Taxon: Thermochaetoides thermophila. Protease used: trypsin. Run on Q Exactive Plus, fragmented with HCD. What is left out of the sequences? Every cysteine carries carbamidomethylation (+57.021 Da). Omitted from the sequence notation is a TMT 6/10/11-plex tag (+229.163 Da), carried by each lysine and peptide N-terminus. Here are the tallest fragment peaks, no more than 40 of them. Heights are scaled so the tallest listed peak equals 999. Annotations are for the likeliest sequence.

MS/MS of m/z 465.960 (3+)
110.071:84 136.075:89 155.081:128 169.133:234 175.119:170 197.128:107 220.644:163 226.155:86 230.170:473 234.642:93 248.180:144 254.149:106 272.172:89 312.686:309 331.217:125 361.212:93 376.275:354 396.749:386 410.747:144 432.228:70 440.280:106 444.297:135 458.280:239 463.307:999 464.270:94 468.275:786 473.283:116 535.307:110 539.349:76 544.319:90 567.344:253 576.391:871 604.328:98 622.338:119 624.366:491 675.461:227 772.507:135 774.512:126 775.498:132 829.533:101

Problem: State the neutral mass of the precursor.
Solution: Multiplying (m/z − 1.00728) by 3 gives a neutral mass of 1394.858 Da.

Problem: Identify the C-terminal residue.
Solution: The residue is lysine (K).

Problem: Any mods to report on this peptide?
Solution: Negative.

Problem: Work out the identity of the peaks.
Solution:
y1	376.28
y2	463.31
y3	576.39
y4	675.46
y5	772.51
y6	829.53
b1	331.22
b2	468.28
b2^2	234.64
b3	567.34
b4	624.37
b4^2	312.69
b5^2	361.21
b6^2	410.75
b7-18^2	458.28
a2	440.28
a3	539.35
GP internal	155.08
PV-28 internal	169.13
PV internal	197.13
VGP internal	254.15
imm. H	110.07
intact tag	230.17

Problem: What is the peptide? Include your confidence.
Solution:
1. THVGPVISK [high]

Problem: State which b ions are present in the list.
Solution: b1, b2, b3, b4, b5 and b6.